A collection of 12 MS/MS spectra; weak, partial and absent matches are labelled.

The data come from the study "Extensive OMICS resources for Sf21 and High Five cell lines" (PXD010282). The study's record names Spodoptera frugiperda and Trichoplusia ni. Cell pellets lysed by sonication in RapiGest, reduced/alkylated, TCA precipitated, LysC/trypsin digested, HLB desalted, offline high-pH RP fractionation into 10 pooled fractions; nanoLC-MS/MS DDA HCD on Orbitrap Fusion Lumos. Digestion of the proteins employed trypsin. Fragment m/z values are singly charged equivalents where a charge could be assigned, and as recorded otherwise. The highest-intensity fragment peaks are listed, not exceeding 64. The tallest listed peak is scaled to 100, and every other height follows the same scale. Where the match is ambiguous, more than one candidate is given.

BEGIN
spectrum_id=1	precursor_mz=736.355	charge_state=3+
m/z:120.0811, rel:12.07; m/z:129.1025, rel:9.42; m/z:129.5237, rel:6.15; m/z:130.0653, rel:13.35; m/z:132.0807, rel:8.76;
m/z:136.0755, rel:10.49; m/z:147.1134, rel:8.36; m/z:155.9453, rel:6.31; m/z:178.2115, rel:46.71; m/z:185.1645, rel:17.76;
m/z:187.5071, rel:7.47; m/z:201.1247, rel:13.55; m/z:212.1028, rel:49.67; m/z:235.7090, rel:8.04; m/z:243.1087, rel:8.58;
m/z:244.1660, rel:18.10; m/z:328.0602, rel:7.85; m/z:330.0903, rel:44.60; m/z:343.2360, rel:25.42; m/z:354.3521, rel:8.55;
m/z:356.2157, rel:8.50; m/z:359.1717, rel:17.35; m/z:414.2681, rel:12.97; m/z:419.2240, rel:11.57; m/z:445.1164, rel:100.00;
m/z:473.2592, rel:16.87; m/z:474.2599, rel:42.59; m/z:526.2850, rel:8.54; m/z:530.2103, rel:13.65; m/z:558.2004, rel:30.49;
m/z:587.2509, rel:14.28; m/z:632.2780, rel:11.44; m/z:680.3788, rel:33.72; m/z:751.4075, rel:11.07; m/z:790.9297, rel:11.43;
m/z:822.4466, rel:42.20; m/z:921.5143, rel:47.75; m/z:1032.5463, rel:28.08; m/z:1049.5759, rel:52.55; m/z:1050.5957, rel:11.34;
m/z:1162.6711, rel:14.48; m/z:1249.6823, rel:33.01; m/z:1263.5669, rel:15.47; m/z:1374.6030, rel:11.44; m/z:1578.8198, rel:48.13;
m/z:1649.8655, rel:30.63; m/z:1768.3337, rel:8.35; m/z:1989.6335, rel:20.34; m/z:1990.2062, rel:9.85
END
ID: C[+39.9949]WDLASNQSIQVAAHEAPVK, 55%; or something else, 45%
Precursor neutral mass: 2206.043 Da
Assignments: y(1) +K (147.11); y(3) +PV (343.24); y(4) +A (414.27); y(6) +HE (680.38); y(7) +A (751.41); y(8) +A (822.45); y(9) +V (921.51); y(10) +Q (1049.58); y(11) +I (1162.67); y(12) +S (1249.68); y(15) +SNQ (1578.82); y(16) +A (1649.87); y(19) 2+ +WDL (1032.55); b(2) +C[+39.9949]W (330.09); b(3) +D (445.12); b(4) +L (558.20); y(1)-H2O (129.10); y(5)-NH3 (526.29); a(4) (530.21); internal SI (201.12); internal NQ (243.11)

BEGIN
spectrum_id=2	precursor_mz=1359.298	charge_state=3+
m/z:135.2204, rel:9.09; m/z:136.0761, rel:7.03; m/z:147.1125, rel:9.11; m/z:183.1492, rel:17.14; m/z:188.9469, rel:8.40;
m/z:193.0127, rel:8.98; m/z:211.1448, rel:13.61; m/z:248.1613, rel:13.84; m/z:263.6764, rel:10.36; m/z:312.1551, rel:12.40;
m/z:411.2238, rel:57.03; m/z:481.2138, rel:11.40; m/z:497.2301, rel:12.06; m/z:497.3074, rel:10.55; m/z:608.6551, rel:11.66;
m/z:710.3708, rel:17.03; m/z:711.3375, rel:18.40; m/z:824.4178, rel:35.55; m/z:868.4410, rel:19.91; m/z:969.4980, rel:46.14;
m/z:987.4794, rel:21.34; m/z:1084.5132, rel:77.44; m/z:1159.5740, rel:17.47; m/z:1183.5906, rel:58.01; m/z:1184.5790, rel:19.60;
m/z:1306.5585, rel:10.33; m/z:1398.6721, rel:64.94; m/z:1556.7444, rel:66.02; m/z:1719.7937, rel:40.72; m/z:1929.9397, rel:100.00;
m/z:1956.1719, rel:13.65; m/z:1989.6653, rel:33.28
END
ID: VDPVN[+0.9840]GQIYTATGEVDEDNQPLYSASQVDTGTGEIYTK, 85%; or something else, 15%
Molecular formula: C175H267N43O69
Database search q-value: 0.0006
Precursor neutral mass: 4074.872 Da
Assignments: y(1) +K (147.11); y(2) +T (248.16); y(6) (710.37); y(8) +GT (868.44); y(9) +T (969.50); y(10) +D (1084.51); y(11) +V (1183.59); y(13) +SQ (1398.67); y(15) +SA (1556.74); y(16) +Y (1719.79); y(18) +PL (1929.94); b(3) +VDP (312.16); b(4) +V (411.22); b(7) +N[+0.9840]GQ (711.34); b(8) +I (824.42); b(9) +Y (987.48); b(11) +TA (1159.57); internal PL-CO (183.15); internal PL (211.14); Imm-Y (136.08)

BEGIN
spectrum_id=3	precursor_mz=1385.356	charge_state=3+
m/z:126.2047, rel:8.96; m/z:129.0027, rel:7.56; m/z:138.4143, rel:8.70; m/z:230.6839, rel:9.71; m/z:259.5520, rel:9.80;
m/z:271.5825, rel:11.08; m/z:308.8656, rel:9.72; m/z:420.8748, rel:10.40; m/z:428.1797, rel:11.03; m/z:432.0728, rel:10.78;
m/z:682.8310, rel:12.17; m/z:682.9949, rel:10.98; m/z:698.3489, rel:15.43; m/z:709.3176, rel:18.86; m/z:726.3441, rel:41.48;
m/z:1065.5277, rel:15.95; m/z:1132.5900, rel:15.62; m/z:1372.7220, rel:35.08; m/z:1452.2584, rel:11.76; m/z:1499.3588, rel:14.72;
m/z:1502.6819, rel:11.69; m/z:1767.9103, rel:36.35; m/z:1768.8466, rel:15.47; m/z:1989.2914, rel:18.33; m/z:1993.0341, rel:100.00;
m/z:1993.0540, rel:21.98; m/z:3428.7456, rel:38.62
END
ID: LPTNDNAPITNTPIEANNGNVPQPANIGHISANFIQTER as its M+1 isotope, 30%; or LPTNDNAPITNTPIEANN[+0.9840]GNVPQPANIGHISANFIQTER, 15%; or LPTNDNAPITNTPIEANNGN[+0.9840]VPQPANIGHISANFIQTER, 5%; or something else, 50%
Either deamidation, or the instrument picked a heavier isotope.
Precursor neutral mass: 4153.046 Da (M+1 peak)
Assignments under the best match: y(9) (1065.53); y(12) +GHI (1372.72); y(16) (1767.91); y(18) +PQ (1993.03); b(7) (726.34); b(7)-NH3 (709.32); a(7) (698.35); internal PTND (428.18)

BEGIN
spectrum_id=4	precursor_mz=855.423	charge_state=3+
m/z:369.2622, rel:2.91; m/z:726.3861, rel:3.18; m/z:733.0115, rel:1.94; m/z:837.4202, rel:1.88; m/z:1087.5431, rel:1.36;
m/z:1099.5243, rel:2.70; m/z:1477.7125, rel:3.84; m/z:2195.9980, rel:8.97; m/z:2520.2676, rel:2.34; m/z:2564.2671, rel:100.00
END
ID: VLRPPGGGHTDIFGGEPEPQQTPR + a sodium ion in place of a proton (+21.982 Da) (site open), 40%; or something else, 60%
Precursor neutral mass: 2563.247 Da
Assignments: y(6) (726.39); y(13) (1477.71); y(21) (2196.00); b(3) +VLR (369.26); b(11) (1087.54); y(7)-H2O (837.42)

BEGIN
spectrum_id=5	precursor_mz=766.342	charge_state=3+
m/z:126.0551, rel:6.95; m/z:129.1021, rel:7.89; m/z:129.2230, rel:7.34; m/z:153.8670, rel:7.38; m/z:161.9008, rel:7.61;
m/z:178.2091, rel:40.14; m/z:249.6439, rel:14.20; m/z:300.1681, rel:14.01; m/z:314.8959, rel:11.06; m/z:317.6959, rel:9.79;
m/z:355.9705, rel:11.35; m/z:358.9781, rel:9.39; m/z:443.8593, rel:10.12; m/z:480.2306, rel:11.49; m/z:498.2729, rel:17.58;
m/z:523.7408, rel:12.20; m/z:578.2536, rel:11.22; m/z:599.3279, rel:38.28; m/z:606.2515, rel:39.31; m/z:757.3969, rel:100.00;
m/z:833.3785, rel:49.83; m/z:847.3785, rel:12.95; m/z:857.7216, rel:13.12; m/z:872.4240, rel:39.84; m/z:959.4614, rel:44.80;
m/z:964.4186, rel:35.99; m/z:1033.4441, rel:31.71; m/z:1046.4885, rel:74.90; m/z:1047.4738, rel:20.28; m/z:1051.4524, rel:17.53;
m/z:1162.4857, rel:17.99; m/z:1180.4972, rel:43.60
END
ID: EN[-17.0265]LEHLGGMSEASSDGTTHSVR, 70%; or something else, 30%
Precursor neutral mass: 2296.004 Da
Assignments: y(4) (498.27); y(4) 2+ (249.64); y(5) +T (599.33); y(5) 2+ (300.17); y(7) +GT (757.40); y(8) +D (872.42); y(9) +S (959.46); y(9) 2+ (480.23); y(10) +S (1046.49); y(10) 2+ (523.74); b(5) (606.25); b(8) +LGG (833.38); b(9) +M (964.42); b(10) +S (1051.45); b(11) +E (1180.50); b(10)-H2O (1033.44); b(11)-H2O (1162.49)

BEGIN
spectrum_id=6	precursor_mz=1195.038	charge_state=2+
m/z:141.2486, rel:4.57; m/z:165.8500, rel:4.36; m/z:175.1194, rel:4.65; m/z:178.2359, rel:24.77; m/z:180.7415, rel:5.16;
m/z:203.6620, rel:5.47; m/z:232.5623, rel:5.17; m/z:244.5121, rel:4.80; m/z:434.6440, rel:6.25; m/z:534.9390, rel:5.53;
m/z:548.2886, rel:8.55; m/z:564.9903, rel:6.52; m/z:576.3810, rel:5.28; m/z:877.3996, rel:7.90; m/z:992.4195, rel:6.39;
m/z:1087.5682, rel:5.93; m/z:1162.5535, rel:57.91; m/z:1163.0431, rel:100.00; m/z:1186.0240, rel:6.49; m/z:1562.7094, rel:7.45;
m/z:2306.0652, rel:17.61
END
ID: ELLTTM[+15.9949]GDRFTDDDVDEMLR as its M+1 isotope, 60%; or something else, 40%
Precursor neutral mass: 2388.061 Da (M+1 peak)
Assignments: y(1) +R (175.12); y(4) +EML (548.29); y(8) (992.42); b(8) (877.40); b(10)-H2O (1162.55); parent-NH3 2+ (1186.02)

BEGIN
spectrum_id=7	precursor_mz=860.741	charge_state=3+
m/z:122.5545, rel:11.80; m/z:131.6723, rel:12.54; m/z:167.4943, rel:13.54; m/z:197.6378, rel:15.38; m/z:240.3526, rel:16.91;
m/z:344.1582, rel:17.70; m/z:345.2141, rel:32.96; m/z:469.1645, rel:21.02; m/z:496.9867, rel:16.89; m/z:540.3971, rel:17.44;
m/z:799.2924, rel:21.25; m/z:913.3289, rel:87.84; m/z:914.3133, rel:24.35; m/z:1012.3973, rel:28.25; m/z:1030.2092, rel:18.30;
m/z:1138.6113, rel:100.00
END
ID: DHSETNN[+0.9840]NVLSETPSFTFTLPTK, 40%; or DHSETN[+0.9840]NNVLSETPSFTFTLPTK, 30%; or DHSETNNN[+0.9840]VLSETPSFTFTLPTK, 15%
The fragments leave the site open.
Precursor neutral mass: 2579.201 Da
Assignments under the best match: y(3) +PTK (345.21); y(10) (1138.61); b(4) (469.16); b(7) +TNN[+0.9840] (799.29); b(8) +N (913.33); b(9) +V (1012.40)

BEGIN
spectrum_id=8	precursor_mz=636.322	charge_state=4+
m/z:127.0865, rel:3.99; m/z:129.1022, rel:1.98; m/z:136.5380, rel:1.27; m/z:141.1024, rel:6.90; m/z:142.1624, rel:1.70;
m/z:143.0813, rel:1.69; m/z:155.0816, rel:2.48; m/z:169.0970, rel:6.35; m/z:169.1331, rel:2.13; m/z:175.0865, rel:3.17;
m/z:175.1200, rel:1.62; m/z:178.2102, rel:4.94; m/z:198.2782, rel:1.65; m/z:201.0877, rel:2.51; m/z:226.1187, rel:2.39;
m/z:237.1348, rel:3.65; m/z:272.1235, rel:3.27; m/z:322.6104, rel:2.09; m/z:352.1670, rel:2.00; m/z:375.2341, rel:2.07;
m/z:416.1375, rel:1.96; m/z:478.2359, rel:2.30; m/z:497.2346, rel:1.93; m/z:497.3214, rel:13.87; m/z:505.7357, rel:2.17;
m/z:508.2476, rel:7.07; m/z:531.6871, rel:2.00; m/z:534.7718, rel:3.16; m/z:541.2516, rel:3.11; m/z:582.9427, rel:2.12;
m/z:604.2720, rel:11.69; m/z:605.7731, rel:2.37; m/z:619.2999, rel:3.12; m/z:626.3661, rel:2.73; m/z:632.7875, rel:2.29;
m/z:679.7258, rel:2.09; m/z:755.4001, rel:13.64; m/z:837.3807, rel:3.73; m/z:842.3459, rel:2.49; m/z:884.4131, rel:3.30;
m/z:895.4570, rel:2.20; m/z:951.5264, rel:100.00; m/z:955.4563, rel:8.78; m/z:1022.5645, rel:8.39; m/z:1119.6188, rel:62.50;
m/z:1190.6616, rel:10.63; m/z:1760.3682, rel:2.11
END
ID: GPW[+15.9949]NKPQADAEAAAPAPVEEPKPR, 60%; or GPWNKP[+15.9949]QADAEAAAPAPVEEPKPR, 10%; or something else, 30%
The fragments leave the site open.
Precursor neutral mass: 2541.259 Da
Assignments under the best match: y(1) +R (175.12); y(4) +PKP (497.32); y(5) +E (626.37); y(6) +E (755.40); y(8) +PV (951.53); y(9) +A (1022.56); y(10) +P (1119.62); y(11) +A (1190.66); b(2) +GP (155.08); b(8) (895.46); b(9) 2+ +D (505.74); b(10) 2+ +A (541.25); b(11) 2+ +E (605.77); b(9)-NH3 2+ (497.23); b(12)-NH3 2+ (632.79); a(2) (127.09); internal AP-CO (141.10); internal AA (143.08); internal AP (169.10); internal AE (201.09); internal PQ (226.12); internal AEA (272.12)

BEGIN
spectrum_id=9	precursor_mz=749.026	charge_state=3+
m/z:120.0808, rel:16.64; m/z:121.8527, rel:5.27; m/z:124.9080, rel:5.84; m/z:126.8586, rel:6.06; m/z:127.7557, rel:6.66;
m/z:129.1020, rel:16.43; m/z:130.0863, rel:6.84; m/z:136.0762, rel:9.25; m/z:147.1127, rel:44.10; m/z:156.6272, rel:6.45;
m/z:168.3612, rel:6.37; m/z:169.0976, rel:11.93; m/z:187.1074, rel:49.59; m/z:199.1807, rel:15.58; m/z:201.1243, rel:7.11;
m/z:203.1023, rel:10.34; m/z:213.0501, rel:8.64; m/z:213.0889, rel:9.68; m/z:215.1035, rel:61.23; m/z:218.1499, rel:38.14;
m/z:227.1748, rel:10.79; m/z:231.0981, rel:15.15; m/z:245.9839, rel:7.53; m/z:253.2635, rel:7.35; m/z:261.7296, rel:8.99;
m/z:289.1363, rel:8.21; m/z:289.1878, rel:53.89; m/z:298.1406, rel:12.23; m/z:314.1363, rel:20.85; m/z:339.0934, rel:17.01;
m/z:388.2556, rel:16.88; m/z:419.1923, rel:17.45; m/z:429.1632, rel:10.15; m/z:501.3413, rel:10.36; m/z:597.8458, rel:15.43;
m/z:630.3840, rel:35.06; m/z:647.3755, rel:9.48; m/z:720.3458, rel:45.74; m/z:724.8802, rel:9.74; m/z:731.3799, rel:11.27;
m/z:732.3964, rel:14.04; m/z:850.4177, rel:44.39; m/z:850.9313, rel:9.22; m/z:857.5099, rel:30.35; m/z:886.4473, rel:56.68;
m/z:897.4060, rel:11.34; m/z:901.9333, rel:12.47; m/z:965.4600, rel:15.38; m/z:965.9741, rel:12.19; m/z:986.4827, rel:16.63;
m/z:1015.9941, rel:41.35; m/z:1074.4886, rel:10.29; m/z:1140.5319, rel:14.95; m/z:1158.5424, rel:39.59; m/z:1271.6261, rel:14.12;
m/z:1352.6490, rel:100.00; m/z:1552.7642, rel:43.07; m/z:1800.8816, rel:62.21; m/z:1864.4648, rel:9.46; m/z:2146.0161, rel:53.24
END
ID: VDTETFLSPDTC[+57.0215]GGIELVAAK plus a sodium ion in place of a proton (+21.982 Da), site not determined, 90%
Precursor neutral mass: 2244.056 Da
Assignments: y(1) +K (147.11); y(2) +A (218.15); y(3) +A (289.19); y(4) +V (388.26); y(5) +L (501.34); y(6) +E (630.38); y(9) +GGI (857.51); y(13) (1352.65); y(14) 2+ +S (720.35); y(15) +L (1552.76); y(16) 2+ +F (850.42); y(17) +T (1800.88); y(18) 2+ +E (965.46); y(19) 2+ +T (1015.99); y(20) +D (2146.02); b(2) +VD (215.10); y(1)-H2O (129.10); y(1)-NH3 (130.09); y(2)-NH3 (201.12); b(3)-H2O (298.14); a(2) (187.11); internal TE-CO (203.10); internal TE-H2O (213.09); internal TE (231.10); Imm-F (120.08)

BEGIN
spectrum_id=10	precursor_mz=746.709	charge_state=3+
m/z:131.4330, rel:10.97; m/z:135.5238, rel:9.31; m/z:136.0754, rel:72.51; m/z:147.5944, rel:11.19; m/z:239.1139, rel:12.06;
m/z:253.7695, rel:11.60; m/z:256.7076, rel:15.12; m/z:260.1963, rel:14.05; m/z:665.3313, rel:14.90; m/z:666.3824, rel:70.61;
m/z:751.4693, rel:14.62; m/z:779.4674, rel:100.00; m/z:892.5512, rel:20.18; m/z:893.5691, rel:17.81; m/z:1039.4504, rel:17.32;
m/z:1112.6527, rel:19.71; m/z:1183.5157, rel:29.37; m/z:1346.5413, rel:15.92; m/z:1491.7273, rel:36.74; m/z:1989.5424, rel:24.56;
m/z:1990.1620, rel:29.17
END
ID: THPEVTMN[+0.9840]GASGYLLSGYVLK, 85%; or something else, 15%
Molecular formula: C100H156N24O32S
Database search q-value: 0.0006
Precursor neutral mass: 2237.105 Da
Assignments: y(2) +LK (260.20); y(6) (666.38); y(7) +L (779.47); y(8) +L (892.55); y(10) +GY (1112.65); b(2) +TH (239.11); b(6) (665.33); b(10) (1039.45); b(12) +SG (1183.52); Imm-Y (136.08)

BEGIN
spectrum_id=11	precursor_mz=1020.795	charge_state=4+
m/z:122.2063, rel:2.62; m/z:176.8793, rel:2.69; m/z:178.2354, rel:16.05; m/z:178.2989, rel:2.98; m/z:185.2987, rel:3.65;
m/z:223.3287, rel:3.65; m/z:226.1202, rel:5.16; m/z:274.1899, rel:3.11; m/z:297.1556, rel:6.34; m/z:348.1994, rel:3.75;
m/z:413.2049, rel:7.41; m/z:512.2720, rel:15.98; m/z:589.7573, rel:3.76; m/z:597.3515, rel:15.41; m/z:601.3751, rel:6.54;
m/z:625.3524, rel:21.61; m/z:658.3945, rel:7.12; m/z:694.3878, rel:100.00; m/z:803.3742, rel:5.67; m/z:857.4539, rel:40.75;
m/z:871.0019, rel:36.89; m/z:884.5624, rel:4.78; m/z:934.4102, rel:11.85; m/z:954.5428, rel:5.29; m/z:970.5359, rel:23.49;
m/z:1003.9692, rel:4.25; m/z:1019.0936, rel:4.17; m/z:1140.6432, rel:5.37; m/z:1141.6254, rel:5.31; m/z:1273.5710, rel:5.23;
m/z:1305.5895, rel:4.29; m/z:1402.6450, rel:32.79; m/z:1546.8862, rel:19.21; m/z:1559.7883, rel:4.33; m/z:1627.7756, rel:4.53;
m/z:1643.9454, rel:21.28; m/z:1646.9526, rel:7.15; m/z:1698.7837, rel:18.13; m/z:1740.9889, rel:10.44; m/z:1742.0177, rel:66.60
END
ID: PSIDVLPPPGPPM[+15.9949]EMPLEEPQAPPPPVIGIIYPPPEVR as its M+1 isotope, 35%; or PSIDVLPPPGPPMEM[+15.9949]PLEEPQAPPPPVIGIIYPPPEVR as its M+1 isotope, 35%; or PSIDVLPPP[+15.9949]GPPMEMPLEEPQAPPPPVIGIIYPPPEVR as its M+1 isotope, 15%; or something else, 15%
The fragments leave the site open.
Precursor neutral mass: 4079.151 Da (M+1 peak)
Assignments under the best match: y(2) +VR (274.19); y(6) (694.39); y(7) +Y (857.45); y(8) +I (970.54); y(10) +GI (1140.64); y(14) (1546.89); y(15) +P (1643.95); y(16) +P (1740.99); y(16) 2+ (871.00); y(19) 2+ +PQA (1019.09); b(4) (413.20); b(5) +V (512.27); b(6) +L (625.35); internal PQ (226.12); internal PQA (297.16); internal PPPPVI (601.38)

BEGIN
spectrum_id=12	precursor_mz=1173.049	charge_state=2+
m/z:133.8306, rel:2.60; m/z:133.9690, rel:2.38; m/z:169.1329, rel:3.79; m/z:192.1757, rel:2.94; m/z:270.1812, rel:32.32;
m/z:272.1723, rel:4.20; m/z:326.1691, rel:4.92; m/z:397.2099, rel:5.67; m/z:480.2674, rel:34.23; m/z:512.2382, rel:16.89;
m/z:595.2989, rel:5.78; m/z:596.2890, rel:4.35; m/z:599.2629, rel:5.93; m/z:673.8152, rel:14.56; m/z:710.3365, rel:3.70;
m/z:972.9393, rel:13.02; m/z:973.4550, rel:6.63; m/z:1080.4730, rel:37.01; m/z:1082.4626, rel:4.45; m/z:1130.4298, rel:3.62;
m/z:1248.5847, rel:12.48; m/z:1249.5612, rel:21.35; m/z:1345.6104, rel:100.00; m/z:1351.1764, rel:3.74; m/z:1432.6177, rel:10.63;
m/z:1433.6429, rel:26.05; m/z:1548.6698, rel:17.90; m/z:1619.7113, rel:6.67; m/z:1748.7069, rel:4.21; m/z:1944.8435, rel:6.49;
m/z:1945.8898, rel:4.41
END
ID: VLGMPVEADSPPAPASDDDHAPR as its M+1 isotope, 90%
Molecular formula: C99H154N28O36S
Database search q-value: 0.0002
Precursor neutral mass: 2344.083 Da (M+1 peak)
Assignments: y(2) +PR (272.17); y(4) +HA (480.27); y(5) +D (595.30); y(10) (1080.47); y(13) +PPA (1345.61); b(3) +VLG (270.18); internal PVE (326.17); internal PVEA (397.21); internal PVEAD (512.24)